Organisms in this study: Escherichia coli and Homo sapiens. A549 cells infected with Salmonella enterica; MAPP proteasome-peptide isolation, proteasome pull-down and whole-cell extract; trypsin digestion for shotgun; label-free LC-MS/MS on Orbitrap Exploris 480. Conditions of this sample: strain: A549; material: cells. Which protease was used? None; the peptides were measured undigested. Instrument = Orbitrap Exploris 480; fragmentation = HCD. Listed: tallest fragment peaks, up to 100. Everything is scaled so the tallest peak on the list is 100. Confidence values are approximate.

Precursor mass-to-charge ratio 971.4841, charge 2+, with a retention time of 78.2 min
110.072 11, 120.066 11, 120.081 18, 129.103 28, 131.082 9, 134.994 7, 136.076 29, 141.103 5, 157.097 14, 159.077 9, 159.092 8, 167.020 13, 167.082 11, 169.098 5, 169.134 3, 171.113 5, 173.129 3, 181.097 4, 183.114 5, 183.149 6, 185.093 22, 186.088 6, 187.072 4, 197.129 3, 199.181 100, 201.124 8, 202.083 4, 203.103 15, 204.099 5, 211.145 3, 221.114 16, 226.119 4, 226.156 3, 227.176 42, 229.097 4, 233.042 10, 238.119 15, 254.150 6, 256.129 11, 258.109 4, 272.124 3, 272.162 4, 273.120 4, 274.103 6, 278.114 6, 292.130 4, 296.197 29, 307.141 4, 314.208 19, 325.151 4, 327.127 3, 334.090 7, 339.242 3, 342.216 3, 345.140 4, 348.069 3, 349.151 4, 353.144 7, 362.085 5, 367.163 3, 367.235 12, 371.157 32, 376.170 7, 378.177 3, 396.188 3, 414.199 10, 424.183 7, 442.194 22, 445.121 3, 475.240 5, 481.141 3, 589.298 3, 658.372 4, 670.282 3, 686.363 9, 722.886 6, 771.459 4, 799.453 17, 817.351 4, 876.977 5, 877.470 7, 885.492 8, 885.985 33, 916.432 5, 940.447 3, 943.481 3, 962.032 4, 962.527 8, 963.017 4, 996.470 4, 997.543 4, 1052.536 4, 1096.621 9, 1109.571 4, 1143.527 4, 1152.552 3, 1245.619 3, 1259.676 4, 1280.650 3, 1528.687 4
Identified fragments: imm Y = 136.08, imm W = 159.09, y2-H2O = 186.09, y2-NH3 = 187.07, y2 = 204.10, y3-H2O = 349.15, y3 = 367.16, a6 = 658.37, b6 = 686.36, b13^2+ = 722.89, a7 = 771.46, b7 = 799.45, b9 = 997.54, b10 = 1096.62, y10 = 1143.53, b11 = 1259.68
Sequence: KSNGWILPTVYQGMYNA
How sure: 90%
Calculated mass: 1940.9455 Da
Mass error: +4.2 ppm
Share of listed intensity explained: 13%
Bond coverage: 8 of 16
Order not shown by the fragments: K1-I6, P8-T9, Q12-G13, N16-A17